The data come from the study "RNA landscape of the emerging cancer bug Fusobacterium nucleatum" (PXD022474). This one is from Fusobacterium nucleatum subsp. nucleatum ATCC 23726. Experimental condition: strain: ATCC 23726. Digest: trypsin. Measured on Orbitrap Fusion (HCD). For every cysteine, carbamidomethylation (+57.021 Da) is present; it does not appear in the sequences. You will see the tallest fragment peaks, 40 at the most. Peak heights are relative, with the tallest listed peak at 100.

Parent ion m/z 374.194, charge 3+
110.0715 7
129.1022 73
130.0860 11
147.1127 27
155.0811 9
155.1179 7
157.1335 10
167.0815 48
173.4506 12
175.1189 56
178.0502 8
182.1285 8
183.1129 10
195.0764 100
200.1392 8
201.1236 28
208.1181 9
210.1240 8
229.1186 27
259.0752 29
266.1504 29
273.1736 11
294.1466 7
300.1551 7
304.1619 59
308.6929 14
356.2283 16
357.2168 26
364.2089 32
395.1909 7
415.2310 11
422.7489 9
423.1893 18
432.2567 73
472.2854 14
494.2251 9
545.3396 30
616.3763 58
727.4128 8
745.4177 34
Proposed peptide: EM[+15.9949]VEALKER, probability 0.99
Calculated mass: 1119.5594 Da
Share of listed intensity explained: 51%
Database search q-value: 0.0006
From protein: cysteine-S-conjugate beta-lyase (hly, D5RAN2)
Position in protein: 49-57
Species: Fusobacterium nucleatum
Residues whose order the peaks leave open: E1-M2
Peaks accounted for: 432.2567: y3; 304.1619: y2; 616.3763: y5; 175.1189: y1; 745.4177: y6; 364.2089: y6-H2O 2+; 545.3396: y4; 259.0752: b2-H2O; 201.1236: internal-VE-CO; 229.1186: internal-VE; 308.6929: y5 2+; 273.1736: y4 2+; 415.2310: y3-NH3; 208.1181: y3-NH3 2+; 422.7489: y7 2+; 727.4128: y6-H2O; 300.1551: internal-VEA